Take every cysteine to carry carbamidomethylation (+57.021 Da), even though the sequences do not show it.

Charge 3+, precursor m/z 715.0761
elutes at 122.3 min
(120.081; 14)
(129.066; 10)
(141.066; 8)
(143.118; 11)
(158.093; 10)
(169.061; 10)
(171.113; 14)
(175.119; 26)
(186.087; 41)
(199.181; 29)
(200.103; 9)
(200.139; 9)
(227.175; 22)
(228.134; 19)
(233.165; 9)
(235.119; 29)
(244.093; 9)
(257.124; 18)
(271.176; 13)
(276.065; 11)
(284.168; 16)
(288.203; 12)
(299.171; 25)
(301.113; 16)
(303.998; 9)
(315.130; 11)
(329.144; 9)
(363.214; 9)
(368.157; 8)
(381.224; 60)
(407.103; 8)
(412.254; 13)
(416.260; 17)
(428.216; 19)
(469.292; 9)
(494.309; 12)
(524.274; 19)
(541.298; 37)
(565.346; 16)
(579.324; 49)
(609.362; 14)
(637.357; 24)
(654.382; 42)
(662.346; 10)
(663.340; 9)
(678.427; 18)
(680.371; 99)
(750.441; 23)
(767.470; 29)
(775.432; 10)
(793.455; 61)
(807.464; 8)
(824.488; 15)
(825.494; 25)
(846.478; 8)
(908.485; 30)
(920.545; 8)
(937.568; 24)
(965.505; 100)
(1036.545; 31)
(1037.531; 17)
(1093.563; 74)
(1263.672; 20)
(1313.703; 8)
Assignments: y1 (175.119); y2 (288.203); y3 (416.260); y4 (579.324); y5 (680.371); y6 (793.455); y7 (908.485); y8 (965.505); y9 (1036.545); y10 (1093.563); y12 (1263.672); b2 (227.175); b5 (541.298); b6 (654.382); b7 (767.470); b9 (937.568); y1-NH3 (158.093); y2-NH3 (271.176); y5-NH3 (663.340); b5-NH3 (524.274); b6-NH3 (637.357); b7-NH3 (750.441); b9-NH3 (920.545); a2 (199.181); internal GA (129.066); internal IG-CO (143.118); internal IG (171.113); internal NA (186.087); internal GLG (228.134); internal EN (244.093); internal NAL (299.171); internal GAGD (301.113); internal ENA (315.130); internal NALI (412.254); internal LENA (428.216)
Suggested sequence: ILENALIIGLGAGDITYQLR, 99%
PTMs: none; Chemical formula: C97H163N25O29; Theoretical neutral mass: 2142.2049 Da; Error: +0.8 ppm; Explained intensity: 71%; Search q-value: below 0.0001; Source protein: UDP-N-acetylmuramate--L-alanine ligase (murC, A0AAI8MPB9); Species: Helicobacter cinaedi; Neutral mass: 2142.206 Da; Residues the ladder does not order: E3-A5

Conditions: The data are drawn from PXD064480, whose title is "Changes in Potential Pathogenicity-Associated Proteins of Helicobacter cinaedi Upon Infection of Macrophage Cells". This one is from Helicobacter cinaedi CCUG 18818 = ATCC BAA-847. Experimental condition: strain: ATCC BAA-847. The protein sample was treated with trypsin for digestion. The mass spectrometer was Q Exactive HF.